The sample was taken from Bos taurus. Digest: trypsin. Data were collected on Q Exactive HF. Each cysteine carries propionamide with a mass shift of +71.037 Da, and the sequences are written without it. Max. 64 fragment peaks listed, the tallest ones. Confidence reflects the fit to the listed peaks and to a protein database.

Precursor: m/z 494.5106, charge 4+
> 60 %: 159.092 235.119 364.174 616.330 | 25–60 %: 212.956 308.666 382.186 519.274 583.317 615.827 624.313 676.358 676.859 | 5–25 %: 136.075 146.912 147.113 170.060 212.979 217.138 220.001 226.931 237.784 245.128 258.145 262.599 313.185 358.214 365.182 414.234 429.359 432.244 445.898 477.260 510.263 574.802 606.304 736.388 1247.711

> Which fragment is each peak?
616.330 → y6
364.174 → b3-H2O
235.119 → b2
159.092 → imm. W
583.317 → y11++
519.274 → y5
624.313 → b5
676.859 → y12++ isotope
308.666 → y6++
382.186 → b3
676.358 → y12++
606.304 → b5-H2O
258.145 → y2-H2O
477.260 → b4-H2O
574.802 → y11-NH3++
432.244 → y4
510.263 → b8-H2O++
245.128 → internal-PF
358.214 → internal-PFL
414.234 → y4-H2O
147.113 → y1

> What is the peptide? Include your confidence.
HPFLEWARPPQPSGVEK
Probability: 99%

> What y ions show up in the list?
y1, y4, y5, y6, y11 and y12.

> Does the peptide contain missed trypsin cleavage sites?
There are none.

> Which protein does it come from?
Sulfotransferase (SULT1C2, A0ABI0NTS0), residues 159 to 175.